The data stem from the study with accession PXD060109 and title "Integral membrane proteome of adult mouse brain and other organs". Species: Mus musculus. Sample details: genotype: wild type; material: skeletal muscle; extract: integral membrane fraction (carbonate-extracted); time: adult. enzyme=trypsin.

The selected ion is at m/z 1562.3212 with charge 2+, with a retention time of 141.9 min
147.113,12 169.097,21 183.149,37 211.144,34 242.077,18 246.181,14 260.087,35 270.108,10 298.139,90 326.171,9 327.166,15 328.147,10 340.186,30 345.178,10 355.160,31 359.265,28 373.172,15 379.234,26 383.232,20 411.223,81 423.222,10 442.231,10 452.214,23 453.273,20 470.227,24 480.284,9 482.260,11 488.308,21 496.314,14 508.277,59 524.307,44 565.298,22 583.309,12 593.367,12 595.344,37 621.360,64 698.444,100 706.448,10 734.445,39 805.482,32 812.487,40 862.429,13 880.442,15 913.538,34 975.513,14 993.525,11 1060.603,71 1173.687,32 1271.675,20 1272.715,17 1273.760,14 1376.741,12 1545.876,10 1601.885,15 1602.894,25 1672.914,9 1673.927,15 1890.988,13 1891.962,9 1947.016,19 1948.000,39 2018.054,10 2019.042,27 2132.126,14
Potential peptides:
* DGSIPLPAEILAGGC[Carbamidomethyl]AGGSQVIFTNPLEIVK (prob. 99%)
PTMs: carbamidomethylation on C15
Chemical formula: C139H227N35O44S
Theoretical neutral mass: 3122.6322 Da
Mass error: -1.4 ppm
Intensity explained: 71%
Cleavages seen: 19 of 30
Taxon: Mus musculus
Residues whose order the peaks leave open: D1-S3, P7-E9, G13-C15, G17-V21, P26-L27
Peak assignments:
147.113,12(y1) 169.097,21(?) 183.149,37(?) 211.144,34(?) 242.077,18(b3-18) 246.181,14(y2) 260.087,35(b3) 270.108,10(?) 298.139,90(internal-PAE) 326.171,9(?) 327.166,15(?) 328.147,10(?) 340.186,30(internal-PLE) 345.178,10(a4) 355.160,31(b4-18) 359.265,28(y3) 373.172,15(b4) 379.234,26(internal-PLPA) 383.232,20(?) 411.223,81(internal-LPAE) 423.222,10(?) 442.231,10(a5) 452.214,23(b5-18) 453.273,20(internal-PLEI) 470.227,24(b5) 480.284,9(?) 482.260,11(?) 488.308,21(y4) 496.314,14(?) 508.277,59(internal-PLPAE) 524.307,44(internal-PAEIL) 565.298,22(b6-18) 583.309,12(b6) 593.367,12(?) 595.344,37(internal-PAEILA) 621.360,64(internal-PLPAEI) 698.444,100(y6) 706.448,10(?) 734.445,39(?) 805.482,32(?) 812.487,40(y7) 862.429,13(b9-18) 880.442,15(b9) 913.538,34(y8) 975.513,14(b10-18) 993.525,11(b10) 1060.603,71(y9) 1173.687,32(y10) 1271.675,20(?) 1272.715,17(?) 1273.760,14(?) 1376.741,12(?) 1545.876,10(?) 1601.885,15(y15) 1602.894,25(y15 isotope) 1672.914,9(y16) 1673.927,15(y16 isotope) 1890.988,13(?) 1891.962,9(?) 1947.016,19(y19) 1948.000,39(?) 2018.054,10(y20) 2019.042,27(?) 2132.126,14(?)